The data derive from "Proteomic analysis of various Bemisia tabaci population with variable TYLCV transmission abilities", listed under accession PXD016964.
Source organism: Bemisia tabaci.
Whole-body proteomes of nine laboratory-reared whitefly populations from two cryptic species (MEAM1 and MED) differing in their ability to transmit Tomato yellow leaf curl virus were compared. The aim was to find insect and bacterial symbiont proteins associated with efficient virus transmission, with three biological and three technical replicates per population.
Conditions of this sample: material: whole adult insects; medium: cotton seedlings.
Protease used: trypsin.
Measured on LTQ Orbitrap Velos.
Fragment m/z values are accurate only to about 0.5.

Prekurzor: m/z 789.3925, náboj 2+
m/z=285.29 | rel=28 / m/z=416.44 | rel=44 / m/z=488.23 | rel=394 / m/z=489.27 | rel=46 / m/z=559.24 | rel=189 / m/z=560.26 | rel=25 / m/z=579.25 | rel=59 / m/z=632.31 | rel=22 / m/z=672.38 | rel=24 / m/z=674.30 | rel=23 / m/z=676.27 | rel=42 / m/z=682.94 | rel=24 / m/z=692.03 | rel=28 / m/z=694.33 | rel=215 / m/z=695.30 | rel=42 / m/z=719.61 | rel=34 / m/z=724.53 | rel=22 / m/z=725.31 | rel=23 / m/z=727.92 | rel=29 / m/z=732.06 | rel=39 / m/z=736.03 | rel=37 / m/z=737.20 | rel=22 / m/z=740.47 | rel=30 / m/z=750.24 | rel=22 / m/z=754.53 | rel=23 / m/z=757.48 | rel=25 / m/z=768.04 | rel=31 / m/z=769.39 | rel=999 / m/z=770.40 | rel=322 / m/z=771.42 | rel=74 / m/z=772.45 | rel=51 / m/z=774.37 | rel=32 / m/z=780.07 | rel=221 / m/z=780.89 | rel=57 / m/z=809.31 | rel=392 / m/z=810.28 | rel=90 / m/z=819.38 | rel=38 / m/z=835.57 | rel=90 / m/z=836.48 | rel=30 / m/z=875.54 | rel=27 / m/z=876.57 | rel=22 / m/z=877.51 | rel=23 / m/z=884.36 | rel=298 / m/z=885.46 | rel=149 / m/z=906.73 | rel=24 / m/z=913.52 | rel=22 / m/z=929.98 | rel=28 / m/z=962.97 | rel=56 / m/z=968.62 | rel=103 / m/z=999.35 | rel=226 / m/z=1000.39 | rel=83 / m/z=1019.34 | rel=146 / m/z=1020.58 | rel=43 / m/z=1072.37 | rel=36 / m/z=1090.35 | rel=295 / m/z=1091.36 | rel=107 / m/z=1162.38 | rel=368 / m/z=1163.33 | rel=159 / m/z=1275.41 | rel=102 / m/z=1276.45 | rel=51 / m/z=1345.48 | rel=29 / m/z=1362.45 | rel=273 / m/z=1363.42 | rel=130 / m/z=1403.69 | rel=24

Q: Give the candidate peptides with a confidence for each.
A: SKSIYDDPIAPSER
Est. probability: 0.99
Close rivals: none

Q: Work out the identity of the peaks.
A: y4 = 488.23 | y5 +A = 559.24 | y6 +I = 672.38 | y7 +P = 769.39 | y8 +D = 884.36 | y9 +D = 999.35 | y10 +Y = 1162.38 | y11 +I = 1275.41 | y12 +S = 1362.45 | b5 = 579.25 | b6 +D = 694.33 | b7 +D = 809.31 | b9 +PI = 1019.34 | b10 +A = 1090.35 | b13 +PSE = 1403.69 | y12-NH3 = 1345.48 | b6-H2O = 676.27 | b10-H2O = 1072.37 | prec-H2O^2+ = 780.07 | y4 iso1 = 489.27 | y5 iso1 = 560.26 | b6 iso1 = 695.30 | y7 iso1 = 770.40 | b7 iso1 = 810.28 | y8 iso1 = 885.46 | y9 iso1 = 1000.39 | b10 iso1 = 1091.36 | y10 iso1 = 1163.33 | y11 iso1 = 1276.45 | y12 iso1 = 1363.42

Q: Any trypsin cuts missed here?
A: Count: 1. Location: after K2.

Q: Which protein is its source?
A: Myofilin (BEMITA_LOCUS5618, A0A9P0AAH1), residues 66 to 79.

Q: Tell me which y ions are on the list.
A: y4, y5, y6, y7, y8, y9, y10, y11 and y12.

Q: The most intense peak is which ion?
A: Ion y7 is the peak at m/z 769.39: the last 7 residues (PIAPSER), charge 1+.